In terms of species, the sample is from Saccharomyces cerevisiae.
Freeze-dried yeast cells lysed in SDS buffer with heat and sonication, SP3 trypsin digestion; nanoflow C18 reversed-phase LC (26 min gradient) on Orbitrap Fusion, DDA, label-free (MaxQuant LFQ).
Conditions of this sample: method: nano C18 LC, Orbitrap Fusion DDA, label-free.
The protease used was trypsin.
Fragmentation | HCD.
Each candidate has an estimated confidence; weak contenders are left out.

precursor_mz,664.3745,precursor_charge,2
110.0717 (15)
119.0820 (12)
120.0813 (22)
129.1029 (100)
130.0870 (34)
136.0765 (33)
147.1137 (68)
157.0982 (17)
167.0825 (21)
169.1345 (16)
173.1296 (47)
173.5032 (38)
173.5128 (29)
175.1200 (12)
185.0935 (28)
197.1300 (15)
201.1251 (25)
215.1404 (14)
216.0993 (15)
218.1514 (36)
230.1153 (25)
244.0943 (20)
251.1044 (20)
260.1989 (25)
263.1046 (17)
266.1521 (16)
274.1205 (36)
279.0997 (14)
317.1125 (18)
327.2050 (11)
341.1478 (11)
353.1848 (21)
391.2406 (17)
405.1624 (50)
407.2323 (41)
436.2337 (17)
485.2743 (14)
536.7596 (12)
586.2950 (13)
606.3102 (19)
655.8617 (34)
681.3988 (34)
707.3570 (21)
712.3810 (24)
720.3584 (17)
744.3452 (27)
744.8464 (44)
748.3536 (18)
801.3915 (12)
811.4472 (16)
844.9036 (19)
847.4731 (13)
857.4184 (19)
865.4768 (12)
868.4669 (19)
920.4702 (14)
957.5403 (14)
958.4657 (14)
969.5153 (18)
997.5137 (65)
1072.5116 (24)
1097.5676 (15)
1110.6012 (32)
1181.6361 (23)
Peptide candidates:
1. RVDLNNVGEIAK, 99%
Formula: C56H98N18O19
Share of listed intensity explained: 33%
Neutral mass: 1326.734 Da
Annotation: y1-H2O at 129.10 | y1-NH3 at 130.09 | y1 at 147.11 | y2-NH3 at 201.13 | y2 at 218.15 | p-NH3²⁺ at 655.86 | b6 at 712.38 | b7 at 811.45 | b8 at 868.47 | y9 at 957.54 | a9 at 969.52 | b9 at 997.51 | b10 at 1110.60 | b11 at 1181.64